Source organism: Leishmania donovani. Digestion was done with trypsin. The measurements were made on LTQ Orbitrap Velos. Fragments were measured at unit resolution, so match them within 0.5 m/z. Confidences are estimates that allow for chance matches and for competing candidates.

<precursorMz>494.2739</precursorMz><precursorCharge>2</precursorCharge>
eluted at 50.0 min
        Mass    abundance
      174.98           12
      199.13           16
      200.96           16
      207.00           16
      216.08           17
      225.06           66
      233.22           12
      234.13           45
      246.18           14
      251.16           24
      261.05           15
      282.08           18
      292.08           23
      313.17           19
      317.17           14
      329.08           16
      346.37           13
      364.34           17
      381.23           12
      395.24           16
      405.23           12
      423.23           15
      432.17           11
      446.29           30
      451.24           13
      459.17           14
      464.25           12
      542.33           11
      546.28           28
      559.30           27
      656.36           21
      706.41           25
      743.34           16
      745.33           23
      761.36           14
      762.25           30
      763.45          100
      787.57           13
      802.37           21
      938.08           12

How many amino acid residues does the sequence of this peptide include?
A total of 9 residues.

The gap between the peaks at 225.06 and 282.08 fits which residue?
The gap is 57.02, which matches glycine (G), residue mass 57.02.

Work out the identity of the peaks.
174.98 is y1 +R, 446.29 is y4 +AVT, 559.30 is y5 +I, 706.41 is y6 +F, 763.45 is y7 +G, 225.06 is b2 +SH, 282.08 is b3 +G, 207.00 is b2-H2O, 542.33 is b5 or y5-NH3

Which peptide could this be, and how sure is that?
SHGFIAVTR [high]

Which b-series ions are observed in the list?
b2 and b3.

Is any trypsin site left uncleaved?
Missed cleavages: none.